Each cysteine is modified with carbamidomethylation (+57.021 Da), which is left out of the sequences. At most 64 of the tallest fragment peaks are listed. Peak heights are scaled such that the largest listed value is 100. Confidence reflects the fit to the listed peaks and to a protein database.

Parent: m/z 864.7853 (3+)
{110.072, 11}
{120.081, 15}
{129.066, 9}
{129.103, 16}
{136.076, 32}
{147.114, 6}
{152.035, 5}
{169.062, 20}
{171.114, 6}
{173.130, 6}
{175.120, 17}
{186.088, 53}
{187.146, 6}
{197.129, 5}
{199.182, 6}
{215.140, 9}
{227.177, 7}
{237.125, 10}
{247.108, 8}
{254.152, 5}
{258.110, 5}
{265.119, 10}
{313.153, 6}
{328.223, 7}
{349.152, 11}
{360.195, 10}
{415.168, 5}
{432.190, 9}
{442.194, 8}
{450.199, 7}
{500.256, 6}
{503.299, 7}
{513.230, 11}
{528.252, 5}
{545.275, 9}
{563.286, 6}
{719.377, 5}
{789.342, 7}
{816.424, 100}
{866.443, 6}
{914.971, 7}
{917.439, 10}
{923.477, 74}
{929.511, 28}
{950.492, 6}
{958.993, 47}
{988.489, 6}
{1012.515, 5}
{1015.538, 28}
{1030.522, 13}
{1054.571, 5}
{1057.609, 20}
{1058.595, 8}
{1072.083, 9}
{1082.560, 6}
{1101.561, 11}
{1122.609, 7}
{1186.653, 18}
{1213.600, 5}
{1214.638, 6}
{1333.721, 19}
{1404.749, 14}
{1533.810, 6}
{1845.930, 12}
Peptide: GQYTLLAPTNEAFEKIPSETLNR
Probability: 99%
Modified residues: none
Calculated mass: 2591.3231 Da
Error: +4.2 ppm
Share of listed intensity explained: 81%
Backbone bonds with an ion: 16 of 22
Organism: Homo sapiens
Fragment ions: {"175.120": "y(1)", "503.299": "y(4)", "719.377": "y(6)", "360.195": "y(6)++", "816.424": "y(7)", "929.511": "y(8)", "1057.609": "y(9)", "1186.653": "y(10)", "1333.721": "y(11)", "1404.749": "y(12)", "1533.810": "y(13)", "1845.930": "y(16)", "923.477": "y(16)++", "958.993": "y(17)++", "1015.538": "y(18)++", "1072.083": "y(19)++", "1122.609": "y(20)++", "186.088": "b(2)", "349.152": "b(3)", "450.199": "b(4)", "563.286": "b(5)", "866.443": "y(15)-NH3++", "914.971": "y(16)-NH3++", "950.492": "y(17)-NH3++", "169.062": "b(2)-NH3", "432.190": "b(4)-H2O", "545.275": "b(5)-H2O", "187.146": "int. TL-CO", "197.129": "int. TL-H2O", "199.182": "int. LL-CO", "215.140": "int. TL", "227.177": "int. LL", "237.125": "int. YT-CO", "247.108": "int. YT-H2O", "265.119": "int. YT", "313.153": "int. PTN", "328.223": "int. TLL", "442.194": "int. PTNE", "513.230": "int. PTNEA", "120.081": "immonium F", "136.076": "immonium Y"}

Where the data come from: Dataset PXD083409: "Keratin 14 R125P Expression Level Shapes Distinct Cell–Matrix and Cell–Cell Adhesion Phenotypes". The sample was prepared from Homo sapiens. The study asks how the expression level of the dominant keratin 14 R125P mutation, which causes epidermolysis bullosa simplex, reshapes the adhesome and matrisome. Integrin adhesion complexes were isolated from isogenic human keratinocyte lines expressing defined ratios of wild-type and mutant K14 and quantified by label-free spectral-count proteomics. Recorded for this sample: material: integrin adhesion complexes from keratinocytes; time: 72 h culture; extract: DTBP-crosslinked integrin adhesion complex isolation, in-gel trypsin digestion. Peptides were generated by digestion with trypsin. The peptides were measured on Q Exactive HF.